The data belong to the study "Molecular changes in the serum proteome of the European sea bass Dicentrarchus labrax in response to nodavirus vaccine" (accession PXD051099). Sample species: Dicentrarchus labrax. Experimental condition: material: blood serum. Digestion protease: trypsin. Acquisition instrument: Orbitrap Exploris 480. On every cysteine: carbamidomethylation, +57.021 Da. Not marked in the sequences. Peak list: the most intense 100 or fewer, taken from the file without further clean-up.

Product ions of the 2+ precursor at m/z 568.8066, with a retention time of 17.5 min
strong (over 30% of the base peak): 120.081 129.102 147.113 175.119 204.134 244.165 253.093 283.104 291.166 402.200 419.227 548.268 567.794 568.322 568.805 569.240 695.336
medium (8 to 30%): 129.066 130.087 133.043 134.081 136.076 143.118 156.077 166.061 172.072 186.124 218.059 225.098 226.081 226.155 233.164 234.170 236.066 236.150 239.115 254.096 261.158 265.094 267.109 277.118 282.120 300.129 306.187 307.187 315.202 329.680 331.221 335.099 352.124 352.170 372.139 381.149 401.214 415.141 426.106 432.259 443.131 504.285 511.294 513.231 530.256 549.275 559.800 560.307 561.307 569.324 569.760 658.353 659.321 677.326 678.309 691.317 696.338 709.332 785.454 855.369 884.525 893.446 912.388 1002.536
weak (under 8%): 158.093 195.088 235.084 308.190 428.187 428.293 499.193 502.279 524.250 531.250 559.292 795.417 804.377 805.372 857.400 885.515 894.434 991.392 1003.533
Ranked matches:
* DHVNKDIAPK [firm, 99%]
Modified residues: none
Elemental formula: C49H81N15O16
Monoisotopic mass: 1135.5986 Da
Precursor error: +0.1 ppm
Backbone bonds with an ion: 7 of 9
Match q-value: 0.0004
Observed mass: 1135.599 Da
Residues whose order the peaks leave open: N4-D6
Labelled peaks: 147.113 is y1, 244.165 is y2, 315.202 is y3, 428.293 is y4, 785.454 is y7, 884.525 is y8, 511.294 is y9^2+, 253.093 is b2, 709.332 is b6, 893.446 is b8, 129.102 is y1-H2O, 130.087 is y1-NH3, 226.155 is y2-H2O, 235.084 is b2-H2O, 691.317 is b6-H2O, 225.098 is a2, 559.800 is parent-H2O^2+, 568.805 is parent^2+, 254.096 is b2 13C